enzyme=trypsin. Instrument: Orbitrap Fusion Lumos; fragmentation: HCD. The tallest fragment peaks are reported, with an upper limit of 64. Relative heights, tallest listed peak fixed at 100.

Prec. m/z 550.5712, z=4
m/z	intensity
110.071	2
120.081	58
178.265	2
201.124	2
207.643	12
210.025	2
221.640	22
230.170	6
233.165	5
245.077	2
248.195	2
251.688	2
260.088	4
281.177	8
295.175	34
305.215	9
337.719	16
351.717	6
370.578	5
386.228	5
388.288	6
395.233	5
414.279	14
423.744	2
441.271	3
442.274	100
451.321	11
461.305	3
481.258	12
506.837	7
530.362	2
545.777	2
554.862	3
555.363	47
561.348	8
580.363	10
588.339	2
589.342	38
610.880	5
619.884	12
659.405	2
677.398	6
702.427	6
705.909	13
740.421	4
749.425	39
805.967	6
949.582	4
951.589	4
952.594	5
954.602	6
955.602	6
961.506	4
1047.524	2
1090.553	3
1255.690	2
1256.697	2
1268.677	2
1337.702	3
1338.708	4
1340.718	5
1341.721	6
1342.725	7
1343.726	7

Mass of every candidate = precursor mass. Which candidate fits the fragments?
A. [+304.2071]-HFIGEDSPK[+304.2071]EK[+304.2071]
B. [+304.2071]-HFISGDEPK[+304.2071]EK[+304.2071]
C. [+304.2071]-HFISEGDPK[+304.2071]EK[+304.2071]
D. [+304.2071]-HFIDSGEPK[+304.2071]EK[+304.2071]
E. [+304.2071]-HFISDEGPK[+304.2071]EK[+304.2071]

Option: B; peptide: [+304.2071]-HFISGDEPK[+304.2071]EK[+304.2071]. Matched fragment ions of the b and y series: 15 for A, 22 for B, 17 for C, 18 for D and 17 for E.

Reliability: firm
Annotation: 442.27: b1, 120.08: immonium F, 555.36: y4++, 749.43: y8++, 589.34: b2, 295.18: b2++, 221.64: b1++, 414.28: a1, 705.91: y7++, 619.88: y5++, 481.26: b6++, 451.32: y1, 580.36: y2, 305.22: tag ion, 561.35: a2, 506.84: y3++, 702.43: b3, 351.72: b3++, 805.97: y9++, 677.40: y6++, 610.88: y5-H2O++, 386.23: b4-H2O++, 395.23: b4++, 370.58: y4+++, 961.51: b6, 740.42: y8-H2O++, 260.09: SGD internal, 1090.55: b7, 545.78: b7++, 659.41: EPK[+304.2071] internal, 245.08: DE internal, 201.12: IS internal, 423.74: b5++, 110.07: immonium H, 530.36: PK[+304.2071] internal